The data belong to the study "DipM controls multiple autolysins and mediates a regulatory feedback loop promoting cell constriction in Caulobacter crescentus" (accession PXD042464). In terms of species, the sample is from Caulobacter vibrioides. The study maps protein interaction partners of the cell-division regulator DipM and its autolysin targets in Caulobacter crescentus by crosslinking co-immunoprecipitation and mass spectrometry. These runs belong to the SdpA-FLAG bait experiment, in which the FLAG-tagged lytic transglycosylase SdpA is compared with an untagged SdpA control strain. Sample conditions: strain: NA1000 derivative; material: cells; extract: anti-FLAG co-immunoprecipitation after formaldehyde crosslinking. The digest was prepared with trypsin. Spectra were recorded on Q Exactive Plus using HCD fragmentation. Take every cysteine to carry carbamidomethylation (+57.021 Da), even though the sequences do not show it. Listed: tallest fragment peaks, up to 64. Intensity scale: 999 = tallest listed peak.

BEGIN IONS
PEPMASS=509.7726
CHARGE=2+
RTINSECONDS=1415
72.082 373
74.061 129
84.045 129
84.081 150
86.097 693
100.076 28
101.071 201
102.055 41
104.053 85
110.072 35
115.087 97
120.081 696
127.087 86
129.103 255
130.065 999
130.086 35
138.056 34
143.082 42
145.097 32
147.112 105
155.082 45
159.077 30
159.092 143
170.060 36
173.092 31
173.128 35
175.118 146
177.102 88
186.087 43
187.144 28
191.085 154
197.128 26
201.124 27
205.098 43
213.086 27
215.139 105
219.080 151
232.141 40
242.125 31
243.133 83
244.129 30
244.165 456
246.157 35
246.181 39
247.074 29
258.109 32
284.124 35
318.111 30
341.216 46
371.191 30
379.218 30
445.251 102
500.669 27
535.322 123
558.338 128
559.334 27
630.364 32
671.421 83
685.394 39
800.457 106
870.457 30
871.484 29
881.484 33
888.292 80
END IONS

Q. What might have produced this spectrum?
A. M(+15.99)AELLAQAR
How sure: near certain

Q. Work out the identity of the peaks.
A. [(175.118, "y1"), (246.157, "y2"), (445.251, "y4"), (558.338, "y5"), (671.421, "y6"), (800.457, "y7"), (871.484, "y8"), (219.080, "b2"), (155.082, "b2-CH4SO"), (284.124, "b3-CH4SO"), (191.085, "a2"), (84.045, "imm(E-H2O)"), (86.097, "imm(L/I)"), (101.071, "imm(Q)"), (102.055, "imm(E)"), (104.053, "imm(M)")]

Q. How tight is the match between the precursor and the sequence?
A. The expected m/z is 509.7711, making the error +2.9 ppm.

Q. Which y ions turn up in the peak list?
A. y1, y2, y4, y5, y6, y7 and y8.